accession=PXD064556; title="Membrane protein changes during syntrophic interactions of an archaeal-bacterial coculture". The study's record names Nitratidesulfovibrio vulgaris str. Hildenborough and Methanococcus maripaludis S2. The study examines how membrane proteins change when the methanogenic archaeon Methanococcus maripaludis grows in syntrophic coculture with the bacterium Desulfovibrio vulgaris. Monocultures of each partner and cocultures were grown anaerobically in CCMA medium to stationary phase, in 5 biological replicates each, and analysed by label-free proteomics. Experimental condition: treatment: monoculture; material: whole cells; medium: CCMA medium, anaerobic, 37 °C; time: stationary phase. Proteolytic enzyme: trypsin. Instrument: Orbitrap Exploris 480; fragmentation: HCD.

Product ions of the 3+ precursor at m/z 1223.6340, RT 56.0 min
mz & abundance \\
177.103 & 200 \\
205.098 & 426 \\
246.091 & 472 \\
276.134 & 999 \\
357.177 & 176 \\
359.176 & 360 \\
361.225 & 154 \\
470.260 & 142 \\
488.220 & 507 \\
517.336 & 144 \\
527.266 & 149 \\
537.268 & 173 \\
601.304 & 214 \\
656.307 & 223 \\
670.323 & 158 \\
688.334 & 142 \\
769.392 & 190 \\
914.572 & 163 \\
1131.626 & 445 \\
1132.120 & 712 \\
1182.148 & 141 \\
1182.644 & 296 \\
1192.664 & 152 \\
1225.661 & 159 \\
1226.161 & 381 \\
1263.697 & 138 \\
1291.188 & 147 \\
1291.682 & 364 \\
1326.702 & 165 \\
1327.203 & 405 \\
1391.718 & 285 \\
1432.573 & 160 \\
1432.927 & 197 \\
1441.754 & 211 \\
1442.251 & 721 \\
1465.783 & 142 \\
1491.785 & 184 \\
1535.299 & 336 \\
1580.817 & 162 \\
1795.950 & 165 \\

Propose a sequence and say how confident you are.
1) MNLELSVTEAMSTPVATVTLDTTAYDVANILKEK (99%)

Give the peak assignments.
246.091 -> b2 | 357.177 -> int(NLE) | 359.176 -> b3 | 470.260 -> int(NLEL) | 488.220 -> b4 | 517.336 -> y4 | 601.304 -> b5 | 670.323 -> b6-H2O | 688.334 -> b6 | 769.392 -> b7-H2O | 914.572 -> y8 | 1131.626 -> y21^2+ | 1132.120 -> y21^2+ isotope | 1182.148 -> y22^2+ | 1182.644 -> y22^2+ isotope | 1192.664 -> y10 | 1225.661 -> y23^2+ | 1226.161 -> y23^2+ isotope | 1263.697 -> y11 | 1291.188 -> y24^2+ | 1291.682 -> y24^2+ isotope | 1326.702 -> y25^2+ | 1327.203 -> y25^2+ isotope | 1441.754 -> y27^2+ | 1465.783 -> y13 | 1580.817 -> y14

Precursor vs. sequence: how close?
+6.1 ppm, based on a calculated m/z of 1223.6265.

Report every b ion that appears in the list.
b2, b3, b4, b5 and b6.

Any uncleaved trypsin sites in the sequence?
No cut occurred after K32, so the count is 1.

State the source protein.
CBS domain-containing protein (MMP1251, Q6LXU6, Methanococcus maripaludis), residues 1 to 34.